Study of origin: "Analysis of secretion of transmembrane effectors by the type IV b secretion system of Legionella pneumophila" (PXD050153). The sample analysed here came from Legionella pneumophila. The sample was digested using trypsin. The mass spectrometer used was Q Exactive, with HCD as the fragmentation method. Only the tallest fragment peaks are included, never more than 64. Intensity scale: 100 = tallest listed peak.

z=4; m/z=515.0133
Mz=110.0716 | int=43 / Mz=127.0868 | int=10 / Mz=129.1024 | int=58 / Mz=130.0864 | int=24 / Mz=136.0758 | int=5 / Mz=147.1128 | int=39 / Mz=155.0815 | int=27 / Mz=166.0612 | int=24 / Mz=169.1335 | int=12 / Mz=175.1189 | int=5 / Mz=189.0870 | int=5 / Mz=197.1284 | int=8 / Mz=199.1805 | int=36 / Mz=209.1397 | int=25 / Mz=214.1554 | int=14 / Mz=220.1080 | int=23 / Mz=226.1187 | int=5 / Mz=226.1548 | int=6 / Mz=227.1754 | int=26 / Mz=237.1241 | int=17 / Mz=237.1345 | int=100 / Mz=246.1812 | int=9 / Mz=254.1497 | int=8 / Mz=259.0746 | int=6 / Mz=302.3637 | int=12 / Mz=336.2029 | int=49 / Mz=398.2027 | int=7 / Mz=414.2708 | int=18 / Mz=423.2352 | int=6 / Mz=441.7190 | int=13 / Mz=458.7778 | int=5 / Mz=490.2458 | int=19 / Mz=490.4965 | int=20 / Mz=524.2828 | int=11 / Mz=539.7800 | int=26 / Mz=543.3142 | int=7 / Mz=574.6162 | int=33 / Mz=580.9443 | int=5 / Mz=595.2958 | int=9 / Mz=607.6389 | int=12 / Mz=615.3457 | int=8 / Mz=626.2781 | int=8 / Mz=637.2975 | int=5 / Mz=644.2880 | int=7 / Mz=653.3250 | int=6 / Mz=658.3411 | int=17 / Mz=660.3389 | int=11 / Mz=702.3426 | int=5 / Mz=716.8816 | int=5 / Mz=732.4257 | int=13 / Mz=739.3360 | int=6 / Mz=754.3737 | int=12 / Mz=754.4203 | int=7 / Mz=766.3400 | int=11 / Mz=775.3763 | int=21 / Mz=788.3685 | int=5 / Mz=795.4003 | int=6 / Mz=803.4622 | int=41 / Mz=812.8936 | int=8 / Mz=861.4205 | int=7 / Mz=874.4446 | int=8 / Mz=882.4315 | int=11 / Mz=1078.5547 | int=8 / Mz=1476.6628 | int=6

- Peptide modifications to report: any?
  The answer is no.

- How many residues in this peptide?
  The peptide is 19 residues long.

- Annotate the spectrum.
  237.1345	b2
129.1024	y1-H2O
336.2029	b3
110.0716	immonium H
147.1128	y1
574.6162	y16^3
539.7800	y10^2
209.1397	a2
130.0864	y1-NH3
490.2458	b9^2
414.2708	y4
658.3411	y6
441.7190	y8^2
607.6389	y17^3
169.1335	internal VP-CO
882.4315	y8
595.2958	y11-H2O^2
246.1812	y2
197.1284	internal VP
812.8936	y15^2
1078.5547	y10
861.4205	y16^2
543.3142	y5
398.2027	y7^2
644.2880	internal PSSDKE
653.3250	y18^3
795.4003	y7
580.9443	b16^3

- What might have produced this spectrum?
  VHVPSSDKEPVSHDEPAVK
Match confidence: confident, 99%
Runners-up: n/a

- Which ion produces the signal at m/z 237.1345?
  m/z 237.1345 is b2: the first 2 residues (VH), charge 1+.